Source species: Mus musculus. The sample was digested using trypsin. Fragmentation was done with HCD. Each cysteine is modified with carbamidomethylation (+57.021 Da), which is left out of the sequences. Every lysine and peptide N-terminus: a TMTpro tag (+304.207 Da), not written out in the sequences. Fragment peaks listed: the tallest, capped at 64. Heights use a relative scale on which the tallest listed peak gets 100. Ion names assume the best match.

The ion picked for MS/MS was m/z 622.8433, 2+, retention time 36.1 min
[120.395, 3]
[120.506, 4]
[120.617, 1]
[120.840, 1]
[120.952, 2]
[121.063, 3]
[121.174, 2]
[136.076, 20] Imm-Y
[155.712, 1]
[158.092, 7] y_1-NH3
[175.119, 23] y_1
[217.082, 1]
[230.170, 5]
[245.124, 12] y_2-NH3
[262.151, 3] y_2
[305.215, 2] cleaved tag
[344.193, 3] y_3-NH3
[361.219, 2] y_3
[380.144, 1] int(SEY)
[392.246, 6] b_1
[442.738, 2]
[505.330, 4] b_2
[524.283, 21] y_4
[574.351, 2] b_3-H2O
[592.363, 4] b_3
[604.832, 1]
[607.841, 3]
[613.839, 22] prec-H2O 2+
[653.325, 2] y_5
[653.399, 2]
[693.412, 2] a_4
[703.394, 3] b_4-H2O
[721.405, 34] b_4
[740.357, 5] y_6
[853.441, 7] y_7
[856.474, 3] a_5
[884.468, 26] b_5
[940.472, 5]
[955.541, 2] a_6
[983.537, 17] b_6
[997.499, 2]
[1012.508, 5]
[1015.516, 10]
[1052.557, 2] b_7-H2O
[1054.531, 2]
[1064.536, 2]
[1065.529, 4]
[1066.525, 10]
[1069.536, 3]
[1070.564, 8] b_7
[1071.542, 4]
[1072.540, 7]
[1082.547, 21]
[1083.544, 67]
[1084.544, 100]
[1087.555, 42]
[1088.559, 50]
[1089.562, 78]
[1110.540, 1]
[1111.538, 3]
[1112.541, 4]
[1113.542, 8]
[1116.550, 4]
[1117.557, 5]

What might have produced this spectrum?
SLSEYVSR, probability 99%

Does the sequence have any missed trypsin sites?
No missed sites.